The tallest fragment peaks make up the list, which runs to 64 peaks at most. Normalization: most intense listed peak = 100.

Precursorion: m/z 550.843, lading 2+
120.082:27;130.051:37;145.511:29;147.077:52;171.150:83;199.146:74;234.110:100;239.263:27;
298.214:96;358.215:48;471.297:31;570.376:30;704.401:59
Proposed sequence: VVVVPLFLSQ 99%
Mods: none; Molecular formula: C54H89N11O13; Theoretical neutral mass: 1099.6641 Da; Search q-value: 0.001; Order taken from the database: P5-L8
Peak assignments:
120.082:27 "immonium F";130.051:37 "y1-17";145.511:29 "unassigned";147.077:52 "y1";171.150:83 "a2";199.146:74 "b2";234.110:100 "y2";239.263:27 "unassigned";
298.214:96 "b3";358.215:48 "int. PLF";471.297:31 "int. PLFL";570.376:30 "unassigned";704.401:59 "y6"

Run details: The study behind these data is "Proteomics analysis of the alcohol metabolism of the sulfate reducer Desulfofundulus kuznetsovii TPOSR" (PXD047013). Taxonomy: Desulfofundulus sp. TPOSR. The sample: strain: TPOSR (DSM 110707); genome: GCF_011393055.1; material: cells; treatment: lactate (20 mM) as electron donor; time: mid-exponential phase. Enzymatic digestion was performed using trypsin. Instrument and fragmentation method: Orbitrap Exploris 480, HCD.